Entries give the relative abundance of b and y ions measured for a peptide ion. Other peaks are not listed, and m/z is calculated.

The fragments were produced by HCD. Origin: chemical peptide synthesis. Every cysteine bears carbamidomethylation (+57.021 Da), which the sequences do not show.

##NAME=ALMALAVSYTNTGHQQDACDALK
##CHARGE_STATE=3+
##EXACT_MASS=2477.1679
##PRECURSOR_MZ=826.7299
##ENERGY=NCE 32
|mz|I [%]|Annotation|
|-----|-----|-----|
|147.113|27|y1|
|185.128|82|b2|
|260.197|23|y2|
|316.169|100|b3|
|331.234|29|y3|
|387.206|82|b4|
|446.261|13|y4|
|500.290|16|b5|
|571.327|15|b6|
|593.269|7|y10(2+)|
|606.292|12|y5|
|621.780|4|y11(2+)|
|670.396|3|b7|
|672.304|8|y12(2+)|
|677.329|26|y6|
|729.326|9|y13(2+)|
|779.849|23|y14(2+)|
|792.356|12|y7|
|861.381|24|y15(2+)|
|904.897|52|y16(2+)|
|920.414|14|y8|
|954.431|35|y17(2+)|
|989.950|38|y18(2+)|
|1046.492|15|y19(2+)|
|1048.473|15|y9|
|1082.010|9|y20(2+)|
|1147.531|5|y21(2+)|
|1185.532|15|y10|
|1242.553|21|y11|
|1343.601|12|y12|
|1457.644|7|y13|
|1558.691|10|y14|
|1721.755|2|y15|
|1808.787|4|y16|
END

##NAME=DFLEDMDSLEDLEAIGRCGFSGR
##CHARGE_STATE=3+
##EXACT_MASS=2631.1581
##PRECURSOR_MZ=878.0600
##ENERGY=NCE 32
|mz|I [%]|Annotation|
|-----|-----|-----|
|175.119|7|y1|
|263.103|100|b2|
|376.187|19|b3|
|448.711|9|y8(2+)|
|505.253|7|y9(2+)|
|540.772|15|y10(2+)|
|620.256|8|b5|
|661.835|37|y12(2+)|
|719.349|11|y13(2+)|
|783.870|16|y14(2+)|
|840.412|11|y15(2+)|
|883.928|44|y16(2+)|
|941.442|37|y17(2+)|
|1006.962|22|y18(2+)|
|1064.475|51|y19(2+)|
END

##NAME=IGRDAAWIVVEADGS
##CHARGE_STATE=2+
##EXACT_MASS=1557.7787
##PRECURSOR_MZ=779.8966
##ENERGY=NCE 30
|mz|I [%]|Annotation|
|-----|-----|-----|
|106.050|8|y1|
|163.071|6|y2|
|171.113|3|b2|
|278.098|5|y3|
|349.135|7|y4|
|385.701|7|b7(2+)|
|442.241|37|b4|
|442.243|37|b8(2+)|
|478.178|9|y5|
|491.777|48|b9(2+)|
|513.278|4|b5|
|541.311|23|b10(2+)|
|577.246|8|y6|
|584.315|8|b6|
|605.833|20|b11(2+)|
|676.315|3|y7|
|770.394|30|b7|
|883.478|47|b8|
|982.547|100|b9|
|1081.615|77|b10|
|1210.658|47|b11|
|1281.695|6|b12|
|1396.722|2|b13|
END

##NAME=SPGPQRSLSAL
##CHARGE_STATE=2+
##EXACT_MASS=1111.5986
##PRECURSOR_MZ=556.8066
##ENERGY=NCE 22
|mz|I [%]|Annotation|
|-----|-----|-----|
|132.102|10|y1|
|185.092|13|b2|
|203.139|18|y2|
|242.114|7|b3|
|290.171|15|y3|
|412.225|10|b8(2+)|
|436.253|14|y8(2+)|
|455.741|33|b9(2+)|
|464.764|75|y9(2+)|
|467.225|2|b5|
|490.287|2|y5|
|491.259|100|b10(2+)|
|513.291|45|y10(2+)|
|623.326|4|b6|
|646.388|6|y6|
|710.358|2|b7|
|774.447|1|y7|
|823.442|21|b8|
|871.500|10|y8|
|910.474|15|b9|
|928.521|28|y9|
|981.511|10|b10|
END

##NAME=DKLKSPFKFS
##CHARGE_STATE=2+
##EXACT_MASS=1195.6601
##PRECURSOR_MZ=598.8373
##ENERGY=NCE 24
|mz|I [%]|Annotation|
|-----|-----|-----|
|106.050|2|y1|
|244.129|17|b2|
|253.118|28|y2|
|357.213|15|b3|
|381.213|6|y3|
|472.782|34|b8(2+)|
|477.276|2|y8(2+)|
|485.308|13|b4|
|541.324|29|y9(2+)|
|546.316|100|b9(2+)|
|572.340|8|b5|
|625.334|11|y5|
|712.366|20|y6|
|816.461|8|b7|
|840.461|14|y7|
|944.556|22|b8|
|953.545|18|y8|
END

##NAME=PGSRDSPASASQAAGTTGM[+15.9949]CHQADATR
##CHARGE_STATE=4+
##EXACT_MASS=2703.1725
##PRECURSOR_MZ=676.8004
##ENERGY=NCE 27
|mz|I [%]|Annotation|
|-----|-----|-----|
|257.124|9|b5(2+)|
|347.204|9|y3|
|384.685|7|b8(2+)|
|428.201|9|b9(2+)|
|463.720|18|b10(2+)|
|507.236|17|b11(2+)|
|571.265|47|b12(2+)|
|606.784|50|b13(2+)|
|632.264|14|y11(2+)|
|642.302|24|b14(2+)|
|661.326|11|y6|
|682.788|16|y12(2+)|
|711.298|88|y13(2+)|
|746.817|100|y14(2+)|
|768.363|17|b8|
|782.336|86|y15(2+)|
|846.365|23|y16(2+)|
|889.881|12|y17(2+)|
|926.433|23|b10|
END

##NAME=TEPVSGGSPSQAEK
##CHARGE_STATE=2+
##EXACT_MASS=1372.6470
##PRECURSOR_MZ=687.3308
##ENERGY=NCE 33
|mz|I [%]|Annotation|
|-----|-----|-----|
|147.113|5|y1|
|231.098|18|b2|
|276.155|2|y2|
|328.150|6|b3|
|347.193|3|y3|
|427.219|2|b4|
|475.251|1|y4|
|514.251|1|b5|
|562.283|2|y5|
|572.286|69|y12(2+)|
|659.336|20|y6|
|746.368|4|y7|
|803.389|10|y8|
|860.411|27|y9|
|947.443|100|y10|
|1046.511|13|y11|
|1143.564|19|y12|
END

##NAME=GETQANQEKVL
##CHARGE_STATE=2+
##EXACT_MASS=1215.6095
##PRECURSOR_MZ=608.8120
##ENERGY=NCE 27
|mz|I [%]|Annotation|
|-----|-----|-----|
|132.102|32|y1|
|187.071|69|b2|
|231.170|66|y2|
|288.119|34|b3|
|359.265|37|y3|
|416.178|14|b4|
|465.256|11|y8(2+)|
|487.215|29|b5|
|488.308|25|y4|
|493.731|30|b9(2+)|
|515.780|51|y9(2+)|
|543.265|32|b10(2+)|
|601.258|16|b6|
|616.366|18|y5|
|729.316|18|b7|
|730.409|58|y6|
|801.446|100|y7|
|858.359|48|b8|
|929.505|30|y8|
|986.454|52|b9|
|1030.553|38|y9|
|1085.522|45|b10|
END

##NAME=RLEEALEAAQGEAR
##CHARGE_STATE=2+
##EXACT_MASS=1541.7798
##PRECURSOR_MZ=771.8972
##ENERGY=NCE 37
|mz|I [%]|Annotation|
|-----|-----|-----|
|175.119|59|y1|
|246.156|100|y2|
|270.192|6|b2|
|375.199|2|y3|
|399.235|24|b3|
|421.224|7|b7(2+)|
|432.220|10|y4|
|456.743|8|b8(2+)|
|492.261|4|b9(2+)|
|528.278|21|b4|
|556.291|2|b10(2+)|
|560.279|7|y5|
|584.801|6|b11(2+)|
|599.315|15|b5|
|631.316|12|y6|
|702.353|43|y7|
|712.399|18|b6|
|831.396|22|y8|
|841.441|50|b7|
|912.479|27|b8|
|944.480|20|y9|
|983.516|26|b9|
|1015.517|35|y10|
|1111.574|13|b10|
|1144.559|25|y11|
|1168.596|10|b11|
|1273.602|22|y12|
|1297.638|32|b12|
|1368.675|8|b13|
|1386.686|27|y13|
END

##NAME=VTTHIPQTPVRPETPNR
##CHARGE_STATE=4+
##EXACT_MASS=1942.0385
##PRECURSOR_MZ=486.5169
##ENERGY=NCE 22
|mz|I [%]|Annotation|
|-----|-----|-----|
|175.119|1|y1|
|193.611|1|y3(2+)|
|201.123|7|b2|
|244.135|1|y4(2+)|
|276.661|1|b5(2+)|
|325.187|1|b6(2+)|
|355.865|18|y9(3+)|
|386.215|2|y3|
|389.216|12|b7(2+)|
|389.547|3|y10(3+)|
|432.234|1|y11(3+)|
|435.233|1|y7(2+)|
|439.230|4|b4|
|439.740|15|b8(2+)|
|464.585|17|y12(3+)|
|484.767|2|y8(2+)|
|486.268|99|b13(3+)|
|487.262|85|y4|
|502.279|2|y13(3+)|
|533.294|100|y9(2+)|
|547.966|4|y14(3+)|
|552.314|9|b5|
|581.648|30|y15(3+)|
|583.817|28|y10(2+)|
|615.331|47|y16(3+)|
|647.847|4|y11(2+)|
|649.367|2|b6|
|696.373|15|y12(2+)|
|713.358|1|y6|
|752.915|3|y13(2+)|
|777.425|7|b7|
|779.423|2|b14(2+)|
|821.445|1|y14(2+)|
|878.473|2|b8|
END

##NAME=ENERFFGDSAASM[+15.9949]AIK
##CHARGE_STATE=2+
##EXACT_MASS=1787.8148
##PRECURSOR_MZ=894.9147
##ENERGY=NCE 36
|mz|I [%]|Annotation|
|-----|-----|-----|
|147.113|81|y1|
|260.197|46|y2|
|331.234|43|y3|
|529.237|19|b4|
|541.731|17|b9(2+)|
|565.301|15|y5|
|676.305|18|b5|
|823.373|16|b6|
|995.422|100|b8|
|1082.454|28|b9|
|1153.491|29|b10|
|1224.528|48|b11|
|1311.560|29|b12|
END

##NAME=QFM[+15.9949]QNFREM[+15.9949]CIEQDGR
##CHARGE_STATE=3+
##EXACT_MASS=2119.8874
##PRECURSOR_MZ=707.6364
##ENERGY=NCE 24
|mz|I [%]|Annotation|
|-----|-----|-----|
|232.140|37|y2|
|276.134|15|b2|
|347.167|7|y3|
|423.170|15|b3|
|439.195|4|y7(2+)|
|475.226|26|y4|
|512.713|6|y8(2+)|
|577.234|6|y9(2+)|
|604.269|80|y5|
|622.763|5|b9(2+)|
|655.285|75|y10(2+)|
|702.778|6|b10(2+)|
|717.353|23|y6|
|728.819|85|y11(2+)|
|785.840|84|y12(2+)|
|849.870|100|y13(2+)|
|877.383|29|y7|
|923.387|66|y14(2+)|
|945.384|18|b14(2+)|
|996.922|11|y15(2+)|
END

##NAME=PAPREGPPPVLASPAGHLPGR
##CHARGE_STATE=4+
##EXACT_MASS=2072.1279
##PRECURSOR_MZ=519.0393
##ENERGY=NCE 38
|mz|I [%]|Annotation|
|-----|-----|-----|
|169.097|43|b2|
|175.119|25|y1|
|232.140|3|y2|
|290.172|10|y5(2+)|
|304.661|47|b6(2+)|
|318.682|18|y6(2+)|
|329.193|87|y3|
|353.188|95|b7(2+)|
|354.201|15|y7(2+)|
|401.714|75|b8(2+)|
|402.727|92|y8(2+)|
|442.277|41|y4|
|446.243|36|y9(2+)|
|450.240|22|b9(2+)|
|481.762|10|y10(2+)|
|499.775|18|b10(2+)|
|508.288|3|y16(3+)|
|538.304|17|y11(2+)|
|551.294|4|b5|
|551.302|4|y17(3+)|
|556.317|10|b11(2+)|
|579.336|17|y5|
|591.835|6|b12(2+)|
|608.315|64|b6|
|636.358|51|y6|
|636.365|51|y13(2+)|
|684.891|10|y14(2+)|
|705.368|26|b7|
|707.395|29|y7|
|804.448|100|y8|
|891.480|43|y9|
|962.517|37|y10|
|998.542|8|b10|
|1075.601|22|y11|
|1174.669|6|y12|
END

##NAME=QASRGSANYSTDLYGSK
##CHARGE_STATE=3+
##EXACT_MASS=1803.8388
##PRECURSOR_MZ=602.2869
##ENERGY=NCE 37
|mz|I [%]|Annotation|
|-----|-----|-----|
|147.113|84|y1|
|234.145|35|y2|
|291.166|100|y3|
|454.230|74|y4|
|567.314|27|y5|
|658.327|33|b7|
|682.341|27|y6|
|772.370|98|b8|
|783.388|71|y7|
|870.420|61|y8|
END